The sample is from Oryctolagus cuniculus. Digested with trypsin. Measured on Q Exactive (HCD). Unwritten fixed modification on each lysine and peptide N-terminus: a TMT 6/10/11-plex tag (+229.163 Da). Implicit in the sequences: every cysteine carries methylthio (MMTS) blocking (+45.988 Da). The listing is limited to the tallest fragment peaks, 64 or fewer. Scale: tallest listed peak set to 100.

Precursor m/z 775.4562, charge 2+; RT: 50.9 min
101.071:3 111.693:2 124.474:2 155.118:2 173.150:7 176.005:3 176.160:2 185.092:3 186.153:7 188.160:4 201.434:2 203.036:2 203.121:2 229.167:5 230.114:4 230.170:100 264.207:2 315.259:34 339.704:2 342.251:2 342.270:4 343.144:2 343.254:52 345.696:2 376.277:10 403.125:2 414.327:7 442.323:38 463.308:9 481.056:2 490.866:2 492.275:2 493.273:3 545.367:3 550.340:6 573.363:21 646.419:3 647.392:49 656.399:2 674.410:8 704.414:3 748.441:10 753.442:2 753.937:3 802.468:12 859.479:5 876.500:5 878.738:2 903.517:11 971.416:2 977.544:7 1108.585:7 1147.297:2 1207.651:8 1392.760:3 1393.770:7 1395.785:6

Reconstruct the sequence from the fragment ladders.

The precursor ion (m/z 775.4562, charge 2+) has a neutral mass of 1548.898 Da.

We read the y series from the C-terminus, starting from water plus a proton (19.018):
y1 376.277: +357.259 = K(+229.16)
y2 463.308: +87.031 = S
y3 550.340: +87.032 = S
y4 647.392: +97.052 = P
y5 748.441: +101.049 = T
y6 876.500: +128.059 = Q
y7 977.544: +101.044 = T
y8 1108.585: +131.041 = M
y9 1207.651: +99.066 = V
Gap between the last y ion and the whole peptide (MH+): 342.25 = L/I with the terminal +229.16

Starting from a proton (1.007), the b series reads from the N-terminus:
b1 343.254: +342.247 = L/I with the terminal +229.16
b2 442.323: +99.069 = V
b3 573.363: +131.040 = M
b4 674.410: +101.047 = T
b5 802.468: +128.058 = Q
b6 903.517: +101.049 = T

Sequence matched: IVMTQTPSSK (theoretical mass 1548.895 Da). These steps cannot tell L from I.

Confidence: 99%
Interpreted peaks: 376.277 -> y1, 463.308 -> y2, 550.340 -> y3, 647.392 -> y4, 748.441 -> y5, 876.500 -> y6, 977.544 -> y7, 1108.585 -> y8, 1207.651 -> y9, 343.254 -> b1, 442.323 -> b2, 573.363 -> b3, 674.410 -> b4, 802.468 -> b5, 903.517 -> b6, 859.479 -> y6-17, 656.399 -> b4-18, 315.259 -> a1, 414.327 -> a2, 545.367 -> a3, 646.419 -> a4, 185.092 -> int. PS, 230.114 -> int. TQ, 101.071 -> immonium Q, 230.170 -> cleaved tag